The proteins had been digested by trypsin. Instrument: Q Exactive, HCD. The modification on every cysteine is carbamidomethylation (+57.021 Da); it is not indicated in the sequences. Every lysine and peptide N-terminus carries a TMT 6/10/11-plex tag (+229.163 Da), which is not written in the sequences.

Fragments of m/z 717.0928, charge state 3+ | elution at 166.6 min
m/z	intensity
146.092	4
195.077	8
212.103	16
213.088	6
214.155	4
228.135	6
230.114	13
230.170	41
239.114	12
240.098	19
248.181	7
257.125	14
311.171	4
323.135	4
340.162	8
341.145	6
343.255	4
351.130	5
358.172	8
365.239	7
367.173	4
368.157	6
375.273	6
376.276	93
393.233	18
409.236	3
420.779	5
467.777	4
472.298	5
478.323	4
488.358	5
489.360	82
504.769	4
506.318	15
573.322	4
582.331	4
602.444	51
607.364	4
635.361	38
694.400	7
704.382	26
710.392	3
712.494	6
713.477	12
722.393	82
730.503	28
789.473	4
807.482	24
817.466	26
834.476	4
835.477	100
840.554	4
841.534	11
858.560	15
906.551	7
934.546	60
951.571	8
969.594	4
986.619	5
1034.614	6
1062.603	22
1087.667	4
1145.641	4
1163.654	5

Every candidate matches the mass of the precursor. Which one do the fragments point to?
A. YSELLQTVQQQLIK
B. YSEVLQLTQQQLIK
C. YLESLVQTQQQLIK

C, namely YLESLVQTQQQLIK. Series b and y, matched ions: 10 for A, 10 for B and 15 for C.

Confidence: secure
Fragment ions: 212.103 is int(QT-H2O) | 228.135 is int(VQ) | 230.114 is int(QT) | 230.170 is cleaved tag | 257.125 is int(QQ) | 340.162 is int(QTQ-H2O) | 358.172 is int(QTQ) | 365.239 is a(1) | 376.276 is y(1) | 393.233 is b(1) | 478.323 is a(2) | 489.360 is y(2) | 506.318 is b(2) | 602.444 is y(3) | 607.364 is a(3) | 635.361 is b(3) | 694.400 is a(4) | 704.382 is b(4)-H2O | 712.494 is y(4)-H2O | 713.477 is y(4)-NH3 | 722.393 is b(4) | 730.503 is y(4) | 807.482 is a(5) | 817.466 is b(5)-H2O | 835.477 is b(5) | 841.534 is y(5)-NH3 | 858.560 is y(5) | 906.551 is a(6) | 934.546 is b(6) | 969.594 is y(6)-NH3 | 986.619 is y(6) | 1034.614 is a(7) | 1062.603 is b(7) | 1087.667 is y(7) | 1145.641 is b(8)-H2O | 1163.654 is b(8)